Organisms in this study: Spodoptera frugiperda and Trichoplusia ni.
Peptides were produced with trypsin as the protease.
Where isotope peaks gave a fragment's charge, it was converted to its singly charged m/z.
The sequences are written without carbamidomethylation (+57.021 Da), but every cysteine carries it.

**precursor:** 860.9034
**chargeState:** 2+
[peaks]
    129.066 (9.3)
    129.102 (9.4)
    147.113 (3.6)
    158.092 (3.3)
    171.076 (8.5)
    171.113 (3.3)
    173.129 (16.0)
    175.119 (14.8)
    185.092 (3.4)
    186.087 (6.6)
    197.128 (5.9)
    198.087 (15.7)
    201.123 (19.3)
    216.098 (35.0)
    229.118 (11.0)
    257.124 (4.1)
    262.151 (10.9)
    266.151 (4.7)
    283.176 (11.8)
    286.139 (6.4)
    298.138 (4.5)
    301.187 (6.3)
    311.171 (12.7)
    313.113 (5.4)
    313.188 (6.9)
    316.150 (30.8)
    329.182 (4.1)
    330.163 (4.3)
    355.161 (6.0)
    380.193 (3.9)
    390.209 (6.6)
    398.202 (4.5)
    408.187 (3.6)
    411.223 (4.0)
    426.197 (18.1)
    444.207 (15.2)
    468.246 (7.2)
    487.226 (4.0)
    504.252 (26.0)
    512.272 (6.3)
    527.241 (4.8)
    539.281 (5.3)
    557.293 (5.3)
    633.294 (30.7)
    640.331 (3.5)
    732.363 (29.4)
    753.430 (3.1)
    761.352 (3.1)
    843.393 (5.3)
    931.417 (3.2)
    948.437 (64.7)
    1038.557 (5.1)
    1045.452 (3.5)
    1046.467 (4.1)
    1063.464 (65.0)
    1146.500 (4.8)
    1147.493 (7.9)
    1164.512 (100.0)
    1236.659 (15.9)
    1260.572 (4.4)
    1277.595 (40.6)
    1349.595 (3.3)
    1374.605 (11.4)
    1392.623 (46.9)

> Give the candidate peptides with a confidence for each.
1. GASLDLTDSEVENQSR - 99%

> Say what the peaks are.
ion	m/z
y1	175.119
y2	262.151
y3	390.209
y4	504.252
y5	633.294
y6	732.363
y8	948.437
y9	1063.464
y10	1164.512
y11	1277.595
y12	1392.623
b2	129.066
b3	216.098
b4	329.182
b5	444.207
b6	557.293
y1-NH3	158.092
y4-NH3	487.226
y7-H2O	843.393
y8-NH3	931.417
y9-H2O	1045.452
y10-H2O	1146.500
y10-NH3	1147.493
y11-NH3	1260.572
y12-H2O	1374.605
b3-H2O	198.087
b4-H2O	311.171
b5-H2O	426.197
b6-H2O	539.281
b7-H2O	640.331
a4	301.187
internal SL-CO	173.129
internal SL	201.123
internal LD	229.118
internal SLD-H2O	298.138
internal SLD	316.150
internal DLT	330.163

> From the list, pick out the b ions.
b2, b3, b4, b5 and b6.

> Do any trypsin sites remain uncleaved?
Missed cleavages: none.